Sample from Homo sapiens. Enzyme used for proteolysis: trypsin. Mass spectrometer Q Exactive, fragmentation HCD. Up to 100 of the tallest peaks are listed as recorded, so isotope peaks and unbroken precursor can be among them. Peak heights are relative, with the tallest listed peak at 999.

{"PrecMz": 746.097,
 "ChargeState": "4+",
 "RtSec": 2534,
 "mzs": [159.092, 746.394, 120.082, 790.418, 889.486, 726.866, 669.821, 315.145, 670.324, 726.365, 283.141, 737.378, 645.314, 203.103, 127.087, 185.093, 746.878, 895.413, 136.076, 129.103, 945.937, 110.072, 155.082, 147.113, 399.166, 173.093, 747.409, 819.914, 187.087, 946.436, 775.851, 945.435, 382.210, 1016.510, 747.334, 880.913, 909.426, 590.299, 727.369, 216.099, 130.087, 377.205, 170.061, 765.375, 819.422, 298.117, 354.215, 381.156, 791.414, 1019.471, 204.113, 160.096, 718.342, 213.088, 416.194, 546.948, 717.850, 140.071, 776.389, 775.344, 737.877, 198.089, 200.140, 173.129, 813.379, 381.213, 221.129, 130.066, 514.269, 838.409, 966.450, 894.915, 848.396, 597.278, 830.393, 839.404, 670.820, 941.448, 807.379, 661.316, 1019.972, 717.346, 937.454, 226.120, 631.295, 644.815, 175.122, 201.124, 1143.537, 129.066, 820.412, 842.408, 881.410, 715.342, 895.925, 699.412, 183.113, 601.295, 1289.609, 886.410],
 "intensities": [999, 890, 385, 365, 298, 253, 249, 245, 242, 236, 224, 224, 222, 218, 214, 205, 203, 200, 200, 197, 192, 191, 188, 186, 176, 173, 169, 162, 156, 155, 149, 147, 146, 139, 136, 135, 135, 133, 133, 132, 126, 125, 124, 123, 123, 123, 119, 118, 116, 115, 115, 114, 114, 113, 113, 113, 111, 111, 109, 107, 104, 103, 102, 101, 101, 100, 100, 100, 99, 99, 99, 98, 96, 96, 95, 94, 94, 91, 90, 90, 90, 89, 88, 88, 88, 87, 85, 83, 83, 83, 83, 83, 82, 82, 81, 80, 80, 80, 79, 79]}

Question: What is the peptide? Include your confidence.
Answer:
  ETWQQGNTFTC[+47.9847]SVLHEGLHNHHTEK: fairly high

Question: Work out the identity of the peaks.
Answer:
m/z 159.092: W immonium
m/z 120.082: F immonium
m/z 726.866: y12++ iso1
m/z 669.821: y11++
m/z 670.324: y11++ iso1
m/z 726.365: y12++
m/z 203.103: a2
m/z 895.413: y15++ iso1
m/z 129.103: y1-H2O
m/z 945.937: y16++ iso1
m/z 110.072: H immonium
m/z 147.113: y1
m/z 399.166: b3-H2O
m/z 946.436: y16++ iso2
m/z 945.435: y16++
m/z 727.369: y12++ iso2
m/z 130.087: y1-NH3
m/z 377.205: y3
m/z 765.375: y6
m/z 819.422: y14++
m/z 160.096: W immonium iso1
m/z 213.088: b2-H2O
m/z 416.194: internal TWQ
m/z 717.850: y12-NH3++
m/z 130.066: y2-NH3++
m/z 514.269: y4
m/z 894.915: y15++
m/z 670.820: y11++ iso2
m/z 661.316: y11-NH3++
m/z 717.346: y12-H2O++
m/z 601.295: y10++
m/z 886.410: y15-NH3++

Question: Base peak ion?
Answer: That peak, m/z 159.092, is W immonium: the immonium ion of tryptophan.

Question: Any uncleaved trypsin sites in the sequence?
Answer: No.

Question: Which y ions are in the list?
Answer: y1, y3, y4, y6, y10, y11, y12, y14, y15 and y16.

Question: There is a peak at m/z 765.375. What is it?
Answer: Ion y6 is the peak at m/z 765.375: the last 6 residues (NHHTEK), charge 1+.